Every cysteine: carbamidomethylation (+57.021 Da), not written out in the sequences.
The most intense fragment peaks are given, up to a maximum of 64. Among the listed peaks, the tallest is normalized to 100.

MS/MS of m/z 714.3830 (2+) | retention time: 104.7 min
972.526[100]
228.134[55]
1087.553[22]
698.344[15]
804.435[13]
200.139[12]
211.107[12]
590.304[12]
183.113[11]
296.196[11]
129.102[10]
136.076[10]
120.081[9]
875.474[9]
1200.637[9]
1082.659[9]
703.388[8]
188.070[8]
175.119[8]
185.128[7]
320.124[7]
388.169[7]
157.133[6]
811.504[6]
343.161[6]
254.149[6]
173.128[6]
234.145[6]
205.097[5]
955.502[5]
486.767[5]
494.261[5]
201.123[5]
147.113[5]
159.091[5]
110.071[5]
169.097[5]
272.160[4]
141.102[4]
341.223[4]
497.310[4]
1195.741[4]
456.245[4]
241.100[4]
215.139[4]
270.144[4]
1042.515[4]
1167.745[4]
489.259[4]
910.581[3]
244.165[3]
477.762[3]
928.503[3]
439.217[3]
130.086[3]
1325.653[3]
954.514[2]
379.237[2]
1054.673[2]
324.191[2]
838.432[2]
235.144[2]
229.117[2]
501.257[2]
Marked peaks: 175.12 -> y1 +R; 489.26 -> y3 +WQ; 590.30 -> y4 +T; 703.39 -> y5 +I; 804.44 -> y6 +T; 875.47 -> y7 +A; 972.53 -> y8 +P; 486.77 -> y8^2+; 1087.55 -> y9 +D; 1200.64 -> y10 +I; 228.13 -> b2 +LN; 341.22 -> b3 +I; 456.25 -> b4 +D; 954.51 -> y8-H2O; 955.50 -> y8-NH3; 477.76 -> y8-H2O^2+; 211.11 -> b2-NH3; 324.19 -> b3-NH3; 439.22 -> b4-NH3; 200.14 -> a2; 141.10 -> internal-PA-CO; 169.10 -> internal-PA; 201.12 -> internal-ID-CO; 215.14 -> internal-TI; 229.12 -> internal-ID; 270.14 -> internal-PAT; 343.16 -> internal-NID; 159.09 -> immonium W
Proposed peptides:
1) LNIDPATITWQR	very high
Mods: none
Molecular formula: C64H102N18O19
Mass error: -3.8 ppm
Explained intensity: 62%
Protein match: Monofunctional C1-tetrahydrofolate synthase, mitochondrial (Mthfd1l, Q3V3R1)
Organism: Mus musculus
Neutral mass: 1426.751 Da
Stretches of unproven order: L1-N2, W10-Q11

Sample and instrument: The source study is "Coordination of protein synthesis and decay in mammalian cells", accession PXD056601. Source species: Mus musculus. Proteins were subjected to digestion with trypsin. Precursors were fragmented using HCD; instrument: Orbitrap Exploris 480.